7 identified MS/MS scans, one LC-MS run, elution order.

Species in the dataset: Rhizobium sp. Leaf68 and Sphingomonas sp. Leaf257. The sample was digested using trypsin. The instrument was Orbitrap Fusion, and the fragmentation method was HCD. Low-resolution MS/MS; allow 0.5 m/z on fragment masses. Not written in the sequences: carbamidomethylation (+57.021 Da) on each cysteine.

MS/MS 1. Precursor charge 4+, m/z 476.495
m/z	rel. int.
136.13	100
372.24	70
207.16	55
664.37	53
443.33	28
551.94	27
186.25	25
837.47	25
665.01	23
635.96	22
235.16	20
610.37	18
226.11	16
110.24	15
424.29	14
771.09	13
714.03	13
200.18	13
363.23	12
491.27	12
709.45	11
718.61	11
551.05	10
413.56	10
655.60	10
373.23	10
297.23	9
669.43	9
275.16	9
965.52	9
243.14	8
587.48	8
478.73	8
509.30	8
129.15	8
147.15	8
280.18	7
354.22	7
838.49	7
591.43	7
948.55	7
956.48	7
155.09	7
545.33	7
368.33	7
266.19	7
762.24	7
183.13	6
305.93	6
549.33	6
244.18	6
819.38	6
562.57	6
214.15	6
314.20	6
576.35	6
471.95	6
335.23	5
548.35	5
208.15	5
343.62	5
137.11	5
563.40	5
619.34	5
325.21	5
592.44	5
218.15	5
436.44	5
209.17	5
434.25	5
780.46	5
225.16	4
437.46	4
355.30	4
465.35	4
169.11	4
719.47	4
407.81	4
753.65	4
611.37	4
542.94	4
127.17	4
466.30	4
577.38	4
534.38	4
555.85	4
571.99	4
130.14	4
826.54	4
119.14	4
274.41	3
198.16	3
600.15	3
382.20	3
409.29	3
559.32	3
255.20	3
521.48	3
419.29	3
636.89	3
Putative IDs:
#1 YAQNVGPAHQGAVTHPGAK, probability 99%
Modifications: none
Matched intensity: 60%
Backbone bonds with an ion: 17 of 18
Order not shown by the fragments: Y1-A2
Peak annotations:
| m/z | ion |
|---|---|
| 110.24 | imm(H) |
| 136.13 | imm(Y) |
| 147.15 | y1 |
| 200.18 | y2-18 |
| 207.16 | a2 |
| 218.15 | y2 |
| 235.16 | b2 |
| 275.16 | y3 |
| 335.23 | a3 |
| 354.22 | y4-18 |
| 363.23 | b3 |
| 372.24 | y4 |
| 373.23 | y4+i |
| 419.29 | y9(2+) |
| 424.29 | y13(3+) |
| 443.33 | y14(3+) |
| 491.27 | y5-18 |
| 509.30 | y5 |
| 551.94 | y11(2+) |
| 559.32 | b5-17 |
| 576.35 | b5 |
| 587.48 | y12(2+) |
| 610.37 | y6 |
| 611.37 | y6+i |
| 635.96 | y13(2+) |
| 655.60 | y14-18(2+) |
| 664.37 | y14(2+) |
| 709.45 | y7 |
| 714.03 | y15(2+) |
| 771.09 | y16(2+) |
| 780.46 | y8 |
| 837.47 | y9 |
| 838.49 | y9+i |
| 965.52 | y10 |

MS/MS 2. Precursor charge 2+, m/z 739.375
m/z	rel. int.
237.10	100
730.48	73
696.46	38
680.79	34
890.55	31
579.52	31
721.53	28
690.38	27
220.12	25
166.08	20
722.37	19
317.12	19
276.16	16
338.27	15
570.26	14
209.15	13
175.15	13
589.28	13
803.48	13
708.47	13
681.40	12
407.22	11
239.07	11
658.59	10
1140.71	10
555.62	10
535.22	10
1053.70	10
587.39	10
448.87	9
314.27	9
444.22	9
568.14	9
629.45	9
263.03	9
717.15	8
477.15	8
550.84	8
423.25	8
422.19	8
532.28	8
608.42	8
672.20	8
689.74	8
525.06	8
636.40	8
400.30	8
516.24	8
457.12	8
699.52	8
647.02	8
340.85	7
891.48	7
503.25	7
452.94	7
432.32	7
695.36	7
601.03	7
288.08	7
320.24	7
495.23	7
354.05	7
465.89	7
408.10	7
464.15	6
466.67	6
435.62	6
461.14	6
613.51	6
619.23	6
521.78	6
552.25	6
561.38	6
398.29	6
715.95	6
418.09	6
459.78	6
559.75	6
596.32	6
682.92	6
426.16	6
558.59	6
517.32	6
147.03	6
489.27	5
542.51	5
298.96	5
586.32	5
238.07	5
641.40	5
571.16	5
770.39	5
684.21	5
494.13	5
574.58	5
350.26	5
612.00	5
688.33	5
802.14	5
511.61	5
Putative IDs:
#1 VHTSYSLTGAQTGR, probability 99%
Modifications: none
Matched intensity: 35%
Backbone bonds with an ion: 10 of 13
Order not shown by the fragments: V1-H2, Q11-G13
Peak annotations:
| m/z | ion |
|---|---|
| 175.15 | y1 |
| 209.15 | a2 |
| 237.10 | b2 |
| 320.24 | b3-18 |
| 338.27 | b3 |
| 407.22 | b4-18 |
| 444.22 | y4-17 |
| 461.14 | y4 |
| 532.28 | y5 |
| 570.26 | b5-18 |
| 571.16 | b5-18+i |
| 589.28 | y6 |
| 690.38 | y7 |
| 730.48 | prec-18(2+) |
| 770.39 | b7-18 |
| 803.48 | y8 |
| 890.55 | y9 |
| 891.48 | y9+i |
| 1053.70 | y10 |
| 1140.71 | y11 |

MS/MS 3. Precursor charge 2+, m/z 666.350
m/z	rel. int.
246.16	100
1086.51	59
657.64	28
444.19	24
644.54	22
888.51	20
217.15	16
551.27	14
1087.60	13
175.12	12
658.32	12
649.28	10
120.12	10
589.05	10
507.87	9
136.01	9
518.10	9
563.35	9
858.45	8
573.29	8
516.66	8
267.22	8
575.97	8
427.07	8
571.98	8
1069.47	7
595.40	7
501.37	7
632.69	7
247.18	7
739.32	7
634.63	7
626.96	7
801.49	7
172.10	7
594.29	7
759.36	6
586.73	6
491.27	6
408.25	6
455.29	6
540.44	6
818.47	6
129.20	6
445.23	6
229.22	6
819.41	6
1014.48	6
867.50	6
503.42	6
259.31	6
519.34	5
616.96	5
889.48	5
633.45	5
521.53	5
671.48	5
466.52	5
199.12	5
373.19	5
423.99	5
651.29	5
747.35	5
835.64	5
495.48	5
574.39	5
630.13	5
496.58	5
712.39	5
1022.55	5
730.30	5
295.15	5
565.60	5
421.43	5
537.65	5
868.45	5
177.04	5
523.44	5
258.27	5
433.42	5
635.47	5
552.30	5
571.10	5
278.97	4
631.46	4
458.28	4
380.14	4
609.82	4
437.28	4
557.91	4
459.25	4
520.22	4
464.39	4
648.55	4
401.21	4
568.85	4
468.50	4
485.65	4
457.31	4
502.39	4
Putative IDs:
#1 RATDSVEVIDAR, probability 99%
Modifications: none
Matched intensity: 39%
Backbone bonds with an ion: 6 of 11
Order not shown by the fragments: R1-D4, V6-E7, I9-D10
Peak annotations:
| m/z | ion |
|---|---|
| 129.20 | a1 |
| 175.12 | y1 |
| 246.16 | y2 |
| 444.19 | b4 |
| 445.23 | b4+i |
| 573.29 | y5 |
| 657.64 | prec-18(2+) |
| 658.32 | prec-17(2+) |
| 759.36 | b7 |
| 801.49 | y7 |
| 858.45 | b8 |
| 888.51 | y8 |
| 889.48 | y8+i |
| 1069.47 | b10-17 |
| 1086.51 | b10 |
| 1087.60 | b10+i |

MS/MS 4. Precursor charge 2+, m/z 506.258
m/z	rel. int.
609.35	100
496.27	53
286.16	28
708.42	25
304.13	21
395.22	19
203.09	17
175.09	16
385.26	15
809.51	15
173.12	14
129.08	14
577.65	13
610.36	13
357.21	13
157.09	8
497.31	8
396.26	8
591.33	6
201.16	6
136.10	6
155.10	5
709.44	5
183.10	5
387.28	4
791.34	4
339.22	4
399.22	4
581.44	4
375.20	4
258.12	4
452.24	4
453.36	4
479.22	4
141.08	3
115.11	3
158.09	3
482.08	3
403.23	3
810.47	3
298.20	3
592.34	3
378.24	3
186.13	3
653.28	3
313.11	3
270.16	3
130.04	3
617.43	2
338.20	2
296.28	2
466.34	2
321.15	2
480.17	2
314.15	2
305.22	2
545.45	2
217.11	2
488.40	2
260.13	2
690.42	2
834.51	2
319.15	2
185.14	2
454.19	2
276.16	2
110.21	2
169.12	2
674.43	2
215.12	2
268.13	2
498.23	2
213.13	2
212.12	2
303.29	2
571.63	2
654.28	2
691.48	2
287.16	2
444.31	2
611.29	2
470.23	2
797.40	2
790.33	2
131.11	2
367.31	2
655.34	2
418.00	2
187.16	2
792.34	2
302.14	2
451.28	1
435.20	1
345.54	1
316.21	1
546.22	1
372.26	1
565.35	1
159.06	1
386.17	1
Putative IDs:
#1 SDTVLTGYR, probability 99%
Modifications: none
Matched intensity: 62%
Backbone bonds with an ion: 6 of 8
Order not shown by the fragments: S1-D2, Y8-R9
Peak annotations:
| m/z | ion |
|---|---|
| 136.10 | imm(Y) |
| 157.09 | y1-18 |
| 175.09 | y1 or a2 |
| 203.09 | b2 |
| 286.16 | b3-18 |
| 304.13 | b3 |
| 321.15 | y2-17 |
| 338.20 | y2 |
| 375.20 | a4 |
| 378.24 | y3-17 |
| 385.26 | b4-18 |
| 386.17 | b4-18+i |
| 395.22 | y3 |
| 403.23 | b4 |
| 479.22 | y4-17 |
| 496.27 | y4 |
| 591.33 | y5-18 |
| 609.35 | y5 |
| 610.36 | y5+i |
| 617.43 | b6 |
| 690.42 | y6-18 |
| 708.42 | y6 |
| 709.44 | y6+i |
| 809.51 | y7 |
| 810.47 | y7+i |

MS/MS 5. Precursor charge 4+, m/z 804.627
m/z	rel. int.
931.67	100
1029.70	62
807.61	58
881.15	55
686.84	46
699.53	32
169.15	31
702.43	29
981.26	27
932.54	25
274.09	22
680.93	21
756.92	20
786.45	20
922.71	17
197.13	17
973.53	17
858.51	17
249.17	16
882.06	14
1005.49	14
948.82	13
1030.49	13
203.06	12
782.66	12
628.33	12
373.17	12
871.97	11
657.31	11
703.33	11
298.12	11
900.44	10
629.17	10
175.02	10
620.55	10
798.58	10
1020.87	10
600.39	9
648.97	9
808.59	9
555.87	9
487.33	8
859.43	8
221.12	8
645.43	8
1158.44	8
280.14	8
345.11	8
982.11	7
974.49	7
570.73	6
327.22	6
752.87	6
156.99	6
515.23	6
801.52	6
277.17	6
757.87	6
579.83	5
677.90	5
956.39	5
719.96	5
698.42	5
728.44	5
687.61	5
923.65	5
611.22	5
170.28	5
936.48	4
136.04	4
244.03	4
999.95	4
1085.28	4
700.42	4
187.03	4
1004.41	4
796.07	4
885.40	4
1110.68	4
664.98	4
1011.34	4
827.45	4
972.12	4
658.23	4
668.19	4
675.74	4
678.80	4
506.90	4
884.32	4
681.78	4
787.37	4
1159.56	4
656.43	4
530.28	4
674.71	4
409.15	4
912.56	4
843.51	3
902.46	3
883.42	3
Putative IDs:
#1 SDAVARGEGGEEPVTFTDTGEHDGVGGTGGVVR, probability 99%
Modifications: none
Matched intensity: 62%
Backbone bonds with an ion: 23 of 32
Order not shown by the fragments: S1-D2, A5-R6, T19-G20, G27-T28, G29-R33
Peak annotations:
| m/z | ion |
|---|---|
| 175.02 | y1 or a2 |
| 203.06 | b2 |
| 274.09 | b3 |
| 373.17 | b4 |
| 487.33 | y5 |
| 515.23 | b11(2+) |
| 555.87 | y12(2+) |
| 600.39 | b6 |
| 620.55 | y13(2+) |
| 628.33 | y7-17 or b13(2+) |
| 645.43 | y7 |
| 657.31 | b7 |
| 658.23 | b7+i |
| 686.84 | y21(3+) |
| 699.53 | y15(2+) |
| 702.43 | y8 |
| 703.33 | y8+i |
| 756.92 | y16(2+) |
| 786.45 | b8 |
| 787.37 | b8+i |
| 798.58 | y17-18(2+) |
| 801.52 | y9 |
| 807.61 | y17(2+) |
| 858.51 | y10 |
| 859.43 | y10+i |
| 871.97 | y18-18(2+) |
| 881.15 | y18(2+) |
| 883.42 | b10-17 |
| 900.44 | b10 |
| 931.67 | y19(2+) |
| 948.82 | y29(3+) or b30(3+) |
| 973.53 | y11 |
| 974.49 | y11+i |
| 981.26 | y20(2+) |
| 1005.49 | y31(3+) |
| 1029.70 | y21(2+) |
| 1110.68 | y12 |
| 1158.44 | b12 or y23(2+) |

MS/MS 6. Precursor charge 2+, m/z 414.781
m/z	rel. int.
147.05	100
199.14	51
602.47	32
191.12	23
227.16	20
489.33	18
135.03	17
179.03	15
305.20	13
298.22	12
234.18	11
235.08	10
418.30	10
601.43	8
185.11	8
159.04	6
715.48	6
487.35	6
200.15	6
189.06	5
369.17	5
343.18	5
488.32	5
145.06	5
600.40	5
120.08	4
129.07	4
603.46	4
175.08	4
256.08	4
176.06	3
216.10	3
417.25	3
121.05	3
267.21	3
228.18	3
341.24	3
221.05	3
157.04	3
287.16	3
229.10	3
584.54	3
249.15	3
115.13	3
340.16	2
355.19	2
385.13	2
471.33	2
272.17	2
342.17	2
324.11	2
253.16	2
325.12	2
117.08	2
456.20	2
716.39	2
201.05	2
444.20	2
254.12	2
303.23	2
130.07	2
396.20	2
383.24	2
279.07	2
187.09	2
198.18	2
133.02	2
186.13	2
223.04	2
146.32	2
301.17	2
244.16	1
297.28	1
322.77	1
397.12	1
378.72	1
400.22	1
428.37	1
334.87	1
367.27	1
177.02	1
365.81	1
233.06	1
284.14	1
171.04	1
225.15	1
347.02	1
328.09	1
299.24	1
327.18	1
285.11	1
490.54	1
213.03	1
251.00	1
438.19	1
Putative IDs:
#1 ILLALASK, probability 95%
Modifications: none
Matched intensity: 51%
Backbone bonds with an ion: 7 of 7
Order not shown by the fragments: none
Peak annotations:
| m/z | ion |
|---|---|
| 129.07 | y1-18 |
| 147.05 | y1 |
| 199.14 | a2 |
| 227.16 | b2 |
| 234.18 | y2 |
| 287.16 | y3-18 |
| 305.20 | y3 |
| 418.30 | y4 |
| 471.33 | y5-18 |
| 489.33 | y5 |
| 602.47 | y6 |
| 603.46 | y6+i |
| 715.48 | y7 |
| 716.39 | y7+i |

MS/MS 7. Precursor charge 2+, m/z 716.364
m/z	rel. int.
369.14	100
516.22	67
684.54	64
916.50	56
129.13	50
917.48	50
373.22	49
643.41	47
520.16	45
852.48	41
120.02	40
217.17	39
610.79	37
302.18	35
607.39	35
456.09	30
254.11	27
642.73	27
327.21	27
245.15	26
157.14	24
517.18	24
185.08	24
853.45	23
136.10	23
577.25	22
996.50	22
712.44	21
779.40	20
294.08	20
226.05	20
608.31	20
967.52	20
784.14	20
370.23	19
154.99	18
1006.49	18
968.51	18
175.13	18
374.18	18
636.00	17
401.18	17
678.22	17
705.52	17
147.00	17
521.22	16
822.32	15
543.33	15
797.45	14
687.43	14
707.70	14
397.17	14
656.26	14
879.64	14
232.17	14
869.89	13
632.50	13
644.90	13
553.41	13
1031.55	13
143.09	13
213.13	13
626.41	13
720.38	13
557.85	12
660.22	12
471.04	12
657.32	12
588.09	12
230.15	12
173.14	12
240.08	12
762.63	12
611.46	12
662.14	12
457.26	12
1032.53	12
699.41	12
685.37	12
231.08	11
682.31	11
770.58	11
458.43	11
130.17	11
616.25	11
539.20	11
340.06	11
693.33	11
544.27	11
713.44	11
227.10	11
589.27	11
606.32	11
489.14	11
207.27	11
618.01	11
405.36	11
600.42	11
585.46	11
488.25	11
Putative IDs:
#1 FPGVDPVLSPEM(ox)K, probability 99%
Modifications: oxidation on M12
Matched intensity: 27%
Backbone bonds with an ion: 8 of 12
Order not shown by the fragments: F1-P2, P6-V7, P10-E11, M12-K13
Peak annotations:
| m/z | ion |
|---|---|
| 129.13 | y1-18 |
| 217.17 | a2 |
| 245.15 | b2 |
| 294.08 | y2 |
| 302.18 | b3 |
| 373.22 | a4 |
| 401.18 | b4 |
| 488.25 | a5 |
| 516.22 | b5 |
| 517.18 | b5+i |
| 520.16 | y4 |
| 521.22 | y4+i |
| 607.39 | y5 |
| 712.44 | b7 |
| 713.44 | b7+i |
| 720.38 | y6 |
| 916.50 | y8 |
| 1031.55 | y9 |